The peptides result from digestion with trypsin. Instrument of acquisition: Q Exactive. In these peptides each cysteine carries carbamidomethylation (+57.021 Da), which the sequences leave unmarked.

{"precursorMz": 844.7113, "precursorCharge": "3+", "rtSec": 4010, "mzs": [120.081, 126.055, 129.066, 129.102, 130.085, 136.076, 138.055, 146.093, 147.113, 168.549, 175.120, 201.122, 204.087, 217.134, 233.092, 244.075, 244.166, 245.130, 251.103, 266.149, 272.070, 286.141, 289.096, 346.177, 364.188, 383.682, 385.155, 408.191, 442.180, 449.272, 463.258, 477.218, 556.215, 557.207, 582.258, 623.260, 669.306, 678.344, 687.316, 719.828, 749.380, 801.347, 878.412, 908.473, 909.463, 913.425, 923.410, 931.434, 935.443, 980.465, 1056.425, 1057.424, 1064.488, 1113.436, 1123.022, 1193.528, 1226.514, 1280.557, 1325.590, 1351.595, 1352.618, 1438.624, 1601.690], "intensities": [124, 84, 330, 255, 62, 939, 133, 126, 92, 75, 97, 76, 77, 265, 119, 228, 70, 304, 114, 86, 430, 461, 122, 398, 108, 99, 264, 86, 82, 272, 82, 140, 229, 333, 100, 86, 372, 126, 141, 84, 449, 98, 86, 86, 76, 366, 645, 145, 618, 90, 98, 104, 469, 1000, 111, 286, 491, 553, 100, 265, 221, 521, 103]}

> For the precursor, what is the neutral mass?
Neutral mass = 3 × (m/z − 1.00728) = 2531.112 Da.

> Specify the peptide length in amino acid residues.
The peptide is 23 residues long.

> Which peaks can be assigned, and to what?
immonium Y 136.076 | y17(2+) 923.410 | y9 935.443 | y12 1280.557 | y14 1438.624 | y10 1064.488 | LGD internal 286.141 | y7 749.380 | b2-NH3 272.070 | b6-H2O 669.306 | b8-H2O 913.425 | b5-NH3 557.207 | PF internal 245.130 | y11 1193.528 | y4 449.272 | PF-CO internal 217.134 | y13 1351.595 | b3-NH3 385.155 | y1-H2O 129.102 | b5-H2O 556.215 | b8 931.434 | b6 687.316 | y6 678.344 | immonium F 120.081 | b2 289.096 | y15 1601.690 | y15(2+) 801.347 | y1 147.113 | y8 878.412 | PFY internal 408.191 | b4-NH3 442.180 | y1-NH3 130.085

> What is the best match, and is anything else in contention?
1. QCLGDLPFYSASEEGEANDSSKK | confident, 99%
Likely interfering peptide: YSIVIGGDNFGCGSSR (2+, m/z 844.89): y1 175.120 | b2 251.103 | b3 364.188 | b4 463.258 | y6 623.260 | y11 1113.436 | y12 1226.514 | y13 1325.590